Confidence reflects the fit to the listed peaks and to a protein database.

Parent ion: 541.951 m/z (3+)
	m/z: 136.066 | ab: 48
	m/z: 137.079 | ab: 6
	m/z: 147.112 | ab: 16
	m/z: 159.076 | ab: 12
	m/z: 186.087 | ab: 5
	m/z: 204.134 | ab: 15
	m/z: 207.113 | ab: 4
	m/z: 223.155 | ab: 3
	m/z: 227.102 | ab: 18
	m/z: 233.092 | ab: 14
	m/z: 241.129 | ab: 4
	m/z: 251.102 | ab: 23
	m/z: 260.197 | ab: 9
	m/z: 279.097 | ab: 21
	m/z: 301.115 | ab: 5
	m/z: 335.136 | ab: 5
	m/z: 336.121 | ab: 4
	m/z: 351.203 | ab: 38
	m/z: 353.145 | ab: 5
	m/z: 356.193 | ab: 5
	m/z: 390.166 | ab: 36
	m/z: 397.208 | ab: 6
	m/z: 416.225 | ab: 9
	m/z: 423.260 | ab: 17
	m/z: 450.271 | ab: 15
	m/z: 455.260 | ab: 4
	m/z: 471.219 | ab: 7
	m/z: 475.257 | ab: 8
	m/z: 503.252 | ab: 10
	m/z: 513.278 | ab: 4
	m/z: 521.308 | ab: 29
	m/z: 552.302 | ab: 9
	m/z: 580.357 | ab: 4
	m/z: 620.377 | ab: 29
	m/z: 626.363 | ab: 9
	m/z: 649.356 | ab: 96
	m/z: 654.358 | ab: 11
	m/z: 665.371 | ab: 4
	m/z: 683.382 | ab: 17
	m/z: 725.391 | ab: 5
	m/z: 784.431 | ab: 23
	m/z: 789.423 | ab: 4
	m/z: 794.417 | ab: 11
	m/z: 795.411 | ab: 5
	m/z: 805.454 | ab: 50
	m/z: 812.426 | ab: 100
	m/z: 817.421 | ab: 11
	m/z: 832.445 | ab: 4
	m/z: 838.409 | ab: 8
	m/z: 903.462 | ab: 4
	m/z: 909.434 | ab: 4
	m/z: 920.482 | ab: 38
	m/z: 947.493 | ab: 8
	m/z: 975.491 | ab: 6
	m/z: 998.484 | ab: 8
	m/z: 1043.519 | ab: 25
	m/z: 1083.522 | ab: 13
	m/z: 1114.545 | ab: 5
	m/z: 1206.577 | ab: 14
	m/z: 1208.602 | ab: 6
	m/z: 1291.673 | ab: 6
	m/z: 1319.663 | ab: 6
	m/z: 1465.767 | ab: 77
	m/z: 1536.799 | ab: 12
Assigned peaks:
| m/z | ion |
|---|---|
| 147.112 | y1 |
| 159.076 | b2 |
| 227.102 | internal PE |
| 260.197 | y2 |
| 390.166 | internal EYP |
| 397.208 | internal PLGE |
| 416.225 | b4 |
| 423.260 | y3 |
| 503.252 | internal PEYI |
| 513.278 | b5 |
| 552.302 | y4 |
| 626.363 | b6 |
| 649.356 | y5 |
| 665.371 | b7-H2O |
| 683.382 | b7 |
| 784.431 | a8 |
| 794.417 | b8-H2O |
| 812.426 | b8 |
| 947.493 | a9 |
| 975.491 | b9 |
| 998.484 | y8 |
| 1465.767 | y12 |
| 1536.799 | y13 |
Leading candidate: SATRPLGEYPEYIK (confidence 0.99)
Formula: C74H114N18O23; Matched intensity: 50%; Bond coverage: 12 of 13; Measured neutral mass: 1622.831 Da; Termini: one end was not made by the enzyme; Stretches of unproven order: T3-R4

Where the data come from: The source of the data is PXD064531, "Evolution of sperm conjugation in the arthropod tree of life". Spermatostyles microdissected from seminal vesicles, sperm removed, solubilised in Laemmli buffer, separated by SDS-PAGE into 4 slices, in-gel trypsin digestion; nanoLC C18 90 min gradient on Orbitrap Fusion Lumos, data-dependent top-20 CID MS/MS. Conditions of this sample: organism: Cuerna striata; material: spermatostyles (pooled from several males); extract: SDS-PAGE gel slice, in-gel tryptic digest; fraction: gel slice 2. Digestion: trypsin. Measured on Orbitrap Fusion Lumos.